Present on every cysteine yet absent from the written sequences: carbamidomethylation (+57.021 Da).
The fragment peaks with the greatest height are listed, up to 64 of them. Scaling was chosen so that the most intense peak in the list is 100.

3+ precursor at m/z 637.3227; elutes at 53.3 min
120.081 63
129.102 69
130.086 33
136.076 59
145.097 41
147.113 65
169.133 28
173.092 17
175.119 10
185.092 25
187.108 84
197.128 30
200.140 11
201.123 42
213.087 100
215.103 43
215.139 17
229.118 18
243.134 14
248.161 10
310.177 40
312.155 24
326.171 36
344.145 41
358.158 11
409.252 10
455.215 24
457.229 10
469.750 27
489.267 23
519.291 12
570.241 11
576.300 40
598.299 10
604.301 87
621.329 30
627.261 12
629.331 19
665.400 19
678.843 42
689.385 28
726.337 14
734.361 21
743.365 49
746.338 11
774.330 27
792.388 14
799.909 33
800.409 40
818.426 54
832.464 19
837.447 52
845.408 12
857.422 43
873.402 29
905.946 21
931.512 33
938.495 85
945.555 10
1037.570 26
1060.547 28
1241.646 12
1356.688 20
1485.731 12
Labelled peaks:
m/z 213.087: int. PD
m/z 604.301: y16 3+
m/z 938.495: y8
m/z 129.102: y1-H2O
m/z 147.113: y1
m/z 120.081: imm. F
m/z 136.076: imm. Y
m/z 837.447: y7
m/z 743.365: y13 2+
m/z 857.422: y15 2+
m/z 678.843: y12 2+
m/z 201.123: int. VT
m/z 800.409: y14 2+ iso1
m/z 310.177: y2
m/z 326.171: int. PDI
m/z 130.086: y1-NH3
m/z 799.909: y14 2+
m/z 621.329: y11 2+
m/z 197.128: b2
m/z 873.402: b8
m/z 169.133: a2
m/z 469.750: y8 2+
m/z 1037.570: y9
m/z 185.092: int. PD-CO
m/z 455.215: int. PDIE
m/z 312.155: b3
m/z 905.946: y16 2+
m/z 734.361: y13-H2O 2+
m/z 1356.688: y12
m/z 665.400: y5
m/z 229.118: int. DI
m/z 215.139: int. IE-CO
m/z 726.337: b7
m/z 243.134: int. IE
m/z 792.388: b15-NH3 2+
m/z 1485.731: y13
m/z 627.261: int. PDIEN[+0.9840]G
m/z 845.408: a8
m/z 1241.646: y11
m/z 519.291: y9 2+
m/z 570.241: int. PDIEN[+0.9840]
Ranked matches: {"VPDIEN[+0.9840]GFVTGDKQVYK": "99%"}
Mods: deamidation on N6 | Theoretical neutral mass: 1908.9469 Da | Cleavages seen: 13 of 16 | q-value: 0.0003 | From protein: Sushi domain-containing protein (A0A8C4NNZ1) | Observed mass: 1908.946 Da

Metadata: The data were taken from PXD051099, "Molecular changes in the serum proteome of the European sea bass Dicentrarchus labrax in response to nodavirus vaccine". The sample is from Dicentrarchus labrax. Sample details: material: blood serum. Enzyme: trypsin. Instrument for these spectra: Orbitrap Exploris 480.